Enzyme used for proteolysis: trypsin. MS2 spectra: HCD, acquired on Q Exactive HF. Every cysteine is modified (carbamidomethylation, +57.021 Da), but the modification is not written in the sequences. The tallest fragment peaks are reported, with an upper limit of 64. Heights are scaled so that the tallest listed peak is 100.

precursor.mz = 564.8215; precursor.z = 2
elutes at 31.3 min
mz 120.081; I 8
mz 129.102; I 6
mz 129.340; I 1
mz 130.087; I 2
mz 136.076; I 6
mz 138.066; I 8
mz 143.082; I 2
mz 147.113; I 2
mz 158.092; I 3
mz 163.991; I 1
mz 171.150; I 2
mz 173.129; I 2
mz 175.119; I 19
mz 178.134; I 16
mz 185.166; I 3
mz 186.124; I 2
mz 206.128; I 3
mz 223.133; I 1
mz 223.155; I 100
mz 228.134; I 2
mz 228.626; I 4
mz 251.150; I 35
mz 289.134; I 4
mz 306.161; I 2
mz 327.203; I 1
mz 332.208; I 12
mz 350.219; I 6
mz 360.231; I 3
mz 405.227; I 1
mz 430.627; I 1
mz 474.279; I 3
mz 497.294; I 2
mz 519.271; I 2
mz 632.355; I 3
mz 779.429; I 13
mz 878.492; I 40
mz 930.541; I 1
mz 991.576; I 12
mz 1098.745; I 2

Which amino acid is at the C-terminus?
It is arginine (R).

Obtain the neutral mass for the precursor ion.
The calculation (m/z − 1.00728) × 2 returns 1127.628 Da.

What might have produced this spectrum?
HIVFLNVMR 0.99

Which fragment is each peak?
120.081  immonium F
158.092  y1-NH3
175.119  y1
223.155  a2
228.134  internal LN
251.150  b2
289.134  y2-NH3
306.161  y2
327.203  internal LNV
332.208  b3-H2O
350.219  b3
360.231  internal IVF
405.227  y3
519.271  y4
632.355  y5
779.429  y6
878.492  y7
991.576  y8

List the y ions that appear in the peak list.
y1, y2, y3, y4, y5, y6, y7 and y8.

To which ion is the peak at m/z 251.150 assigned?
The peak at m/z 251.150 comes from b2, that is, the first 2 residues (HI), charge 1+.

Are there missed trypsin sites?
Count: 0.

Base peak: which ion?
The peak at m/z 223.155 belongs to a2, i.e. the first 2 residues (HI), charge 1+, minus CO.